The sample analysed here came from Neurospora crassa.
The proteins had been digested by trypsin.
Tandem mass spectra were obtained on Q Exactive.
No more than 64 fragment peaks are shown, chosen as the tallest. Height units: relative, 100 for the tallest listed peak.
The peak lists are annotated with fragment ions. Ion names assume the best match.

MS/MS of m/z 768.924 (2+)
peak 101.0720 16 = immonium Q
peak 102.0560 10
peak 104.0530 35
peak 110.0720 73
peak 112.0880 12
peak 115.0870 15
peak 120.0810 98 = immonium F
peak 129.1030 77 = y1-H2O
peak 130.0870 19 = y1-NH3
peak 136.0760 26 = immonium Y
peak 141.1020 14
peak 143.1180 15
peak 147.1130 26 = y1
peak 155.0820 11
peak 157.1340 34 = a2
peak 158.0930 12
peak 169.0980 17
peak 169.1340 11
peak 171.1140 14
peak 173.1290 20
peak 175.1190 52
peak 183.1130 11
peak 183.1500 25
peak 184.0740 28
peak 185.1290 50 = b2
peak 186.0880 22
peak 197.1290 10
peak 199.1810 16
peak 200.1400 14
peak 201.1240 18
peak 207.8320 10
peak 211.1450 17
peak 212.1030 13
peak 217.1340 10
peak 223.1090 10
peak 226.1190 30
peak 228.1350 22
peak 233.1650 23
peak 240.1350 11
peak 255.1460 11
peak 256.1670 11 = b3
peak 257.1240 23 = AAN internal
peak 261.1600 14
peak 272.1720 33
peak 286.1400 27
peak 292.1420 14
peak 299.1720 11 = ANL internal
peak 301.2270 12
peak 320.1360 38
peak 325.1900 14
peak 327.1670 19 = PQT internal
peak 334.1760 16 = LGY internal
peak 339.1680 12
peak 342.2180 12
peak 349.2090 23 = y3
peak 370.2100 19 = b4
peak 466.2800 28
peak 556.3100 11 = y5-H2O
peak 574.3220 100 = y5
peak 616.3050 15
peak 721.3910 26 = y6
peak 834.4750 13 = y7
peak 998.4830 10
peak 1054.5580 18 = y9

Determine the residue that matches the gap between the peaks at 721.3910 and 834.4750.
The distance between the peaks is 113.0840, which fits the residue mass of leucine or isoleucine (L/I), 113.0841.

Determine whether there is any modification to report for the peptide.
No modification to report.

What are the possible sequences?
IAANLGYLFPQTTK [high]